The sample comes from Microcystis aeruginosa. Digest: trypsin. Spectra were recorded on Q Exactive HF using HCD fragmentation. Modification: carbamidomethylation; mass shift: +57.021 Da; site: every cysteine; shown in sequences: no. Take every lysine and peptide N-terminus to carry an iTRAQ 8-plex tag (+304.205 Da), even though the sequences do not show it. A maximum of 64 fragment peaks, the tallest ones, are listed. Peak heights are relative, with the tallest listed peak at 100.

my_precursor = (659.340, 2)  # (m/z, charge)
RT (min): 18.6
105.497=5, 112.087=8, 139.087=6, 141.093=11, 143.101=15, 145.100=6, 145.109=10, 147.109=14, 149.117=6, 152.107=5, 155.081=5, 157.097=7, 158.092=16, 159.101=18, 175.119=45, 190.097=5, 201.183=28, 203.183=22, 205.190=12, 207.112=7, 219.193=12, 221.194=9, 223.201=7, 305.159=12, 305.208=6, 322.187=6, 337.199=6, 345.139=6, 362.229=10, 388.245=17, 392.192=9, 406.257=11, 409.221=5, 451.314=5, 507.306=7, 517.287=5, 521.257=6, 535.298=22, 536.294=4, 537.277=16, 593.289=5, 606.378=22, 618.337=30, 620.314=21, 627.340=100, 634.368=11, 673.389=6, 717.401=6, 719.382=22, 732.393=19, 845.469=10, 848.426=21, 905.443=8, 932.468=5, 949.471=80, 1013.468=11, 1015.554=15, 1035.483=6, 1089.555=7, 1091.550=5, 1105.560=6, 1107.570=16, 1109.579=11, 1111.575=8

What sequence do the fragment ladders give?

Since the precursor at m/z 659.340 has charge 2+, its neutral mass is 1316.665 Da.

From a start of water plus a proton (19.018), the y ions read from the C-terminal end:
y1 175.119: +156.101 = R
y2 322.187: +147.068 = F
y3 409.221: +87.034 = S
y? 537.277: +128.056 = a gap consistent with Q, or A + G
What is left from the last y ion to MH+: 780.40 = a gap, not read here

Stepping through the b ions from the N-terminus, beginning from a proton (1.007):
b1 406.257: +405.250 = T with the terminal +304.21
b2 535.298: +129.041 = E
b3 634.368: +99.070 = V

Joining the ladders at b 634.368 and y 537.277: 147.03 = M(+15.99)

Sequence with mass gaps: TEVM(+15.99)(128.056 Da)SFR.

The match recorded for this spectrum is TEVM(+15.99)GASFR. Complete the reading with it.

GA weighs 128.059, for the gap of 128.056.
Calculated mass 1316.670 Da; observed 1316.665 Da.

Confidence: 0.99
Peak annotations: {"imm R-NH3": 112.09, "y1-NH3+": 158.09, "y1+": 175.12, "y2-NH3+": 305.16, "y2+": 322.19, "y7++": 392.19, "b1+": 406.26, "y3+": 409.22, "a2+": 507.31, "b2-H2O+": 517.29, "b2+": 535.30, "y5+": 537.28, "a3+": 606.38, "y6-CH4SO+": 620.31, "precursor-CH4SO++": 627.34, "b3+": 634.37, "b4-CH4SO+": 717.40, "y7-CH4SO+": 719.38, "b6-CH4SO+": 845.47, "y8-CH4SO+": 848.43}